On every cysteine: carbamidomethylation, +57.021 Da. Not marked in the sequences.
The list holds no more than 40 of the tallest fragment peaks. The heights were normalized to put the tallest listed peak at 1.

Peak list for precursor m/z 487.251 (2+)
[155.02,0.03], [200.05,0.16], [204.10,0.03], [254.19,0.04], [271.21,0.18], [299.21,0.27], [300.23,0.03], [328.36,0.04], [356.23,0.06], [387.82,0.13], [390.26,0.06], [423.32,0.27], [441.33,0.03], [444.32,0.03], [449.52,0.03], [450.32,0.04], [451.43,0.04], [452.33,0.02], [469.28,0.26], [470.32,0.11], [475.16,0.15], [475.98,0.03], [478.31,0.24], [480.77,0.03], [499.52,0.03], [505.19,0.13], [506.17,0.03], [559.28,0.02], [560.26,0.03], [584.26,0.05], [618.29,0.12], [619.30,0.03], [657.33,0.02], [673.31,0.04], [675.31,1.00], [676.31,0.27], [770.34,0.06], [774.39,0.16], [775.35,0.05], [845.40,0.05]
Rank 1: GAAVGLDGEGK (0.99)
Modified residues: none | Matched intensity: 86% | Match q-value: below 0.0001 | Stretches of unproven order: G1-A2, G8-E9, G10-K11
Peak annotations:
y2: 204.10
y4: 390.26
y5: 505.19
y6: 618.29
y7: 675.31
y8: 774.39
y8²⁺: 387.82
y9: 845.40
y9²⁺: 423.32
b3: 200.05
b4: 299.21
b5: 356.23
b6: 469.28
b7: 584.26
b9: 770.34
y7-H2O: 657.33
a4: 271.21
a6: 441.33
precursor-H2O²⁺: 478.31
b6 13C: 470.32
y5 13C: 506.17
y6 13C: 619.30
y7 13C: 676.31
y8 13C: 775.35

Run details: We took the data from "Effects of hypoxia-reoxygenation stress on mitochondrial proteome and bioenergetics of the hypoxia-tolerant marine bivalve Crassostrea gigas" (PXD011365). The biological source of the sample is Magallana gigas. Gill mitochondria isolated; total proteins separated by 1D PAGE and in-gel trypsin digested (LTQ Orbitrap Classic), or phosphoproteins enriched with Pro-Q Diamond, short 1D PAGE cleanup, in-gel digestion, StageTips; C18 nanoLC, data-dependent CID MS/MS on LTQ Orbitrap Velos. Conditions of this sample: material: gill mitochondria; extract: phosphoprotein-enriched mitochondrial proteins. Proteins were proteolysed with trypsin. Fragment m/z values are accurate only to about 0.5.